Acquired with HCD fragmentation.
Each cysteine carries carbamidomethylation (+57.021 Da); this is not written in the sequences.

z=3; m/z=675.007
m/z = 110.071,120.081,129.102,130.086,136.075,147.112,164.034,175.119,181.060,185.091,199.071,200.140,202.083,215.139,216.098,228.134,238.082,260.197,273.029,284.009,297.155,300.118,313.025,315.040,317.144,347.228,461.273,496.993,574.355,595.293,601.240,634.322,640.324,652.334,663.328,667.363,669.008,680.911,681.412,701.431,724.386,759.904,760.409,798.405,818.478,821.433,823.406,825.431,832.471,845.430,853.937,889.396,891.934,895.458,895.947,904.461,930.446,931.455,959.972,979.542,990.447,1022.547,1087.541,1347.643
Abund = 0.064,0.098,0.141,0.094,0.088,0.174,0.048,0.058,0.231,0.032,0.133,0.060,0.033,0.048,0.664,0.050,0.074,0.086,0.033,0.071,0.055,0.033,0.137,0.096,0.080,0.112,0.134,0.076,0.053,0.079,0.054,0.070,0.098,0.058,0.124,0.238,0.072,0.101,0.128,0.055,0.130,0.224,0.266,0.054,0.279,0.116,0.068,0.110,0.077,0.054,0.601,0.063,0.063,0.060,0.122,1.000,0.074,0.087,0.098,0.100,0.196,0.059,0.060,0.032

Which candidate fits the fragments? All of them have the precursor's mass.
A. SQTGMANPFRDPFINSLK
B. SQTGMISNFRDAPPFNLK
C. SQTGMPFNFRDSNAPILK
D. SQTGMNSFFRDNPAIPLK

Option A. How many b and y ions does each candidate match? 14 for A, 8 for B, 8 for C and 8 for D.

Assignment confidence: 99%
Annotation: 147.112 -> y1 | 260.197 -> y2 | 347.228 -> y3 | 461.273 -> y4 | 574.355 -> y5 | 818.478 -> y7 | 667.363 -> y11++ | 724.386 -> y12++ | 759.904 -> y13++ | 825.431 -> y14++ | 853.937 -> y15++ | 904.461 -> y16++ | 216.098 -> b2 | 317.144 -> b3 | 129.102 -> y1-H2O | 130.086 -> y1-NH3 | 845.430 -> y15-NH3++ | 895.458 -> y16-H2O++ | 895.947 -> y16-NH3++ | 959.972 -> y17-NH3++ | 199.071 -> b2-NH3 | 300.118 -> b3-NH3 | 930.446 -> b17-NH3++ | 669.008 -> prec-H2O+++ | 200.140 -> internal IN-CO | 202.083 -> internal NS | 228.134 -> internal IN | 120.081 -> imm. F | 760.409 -> y13++ 13C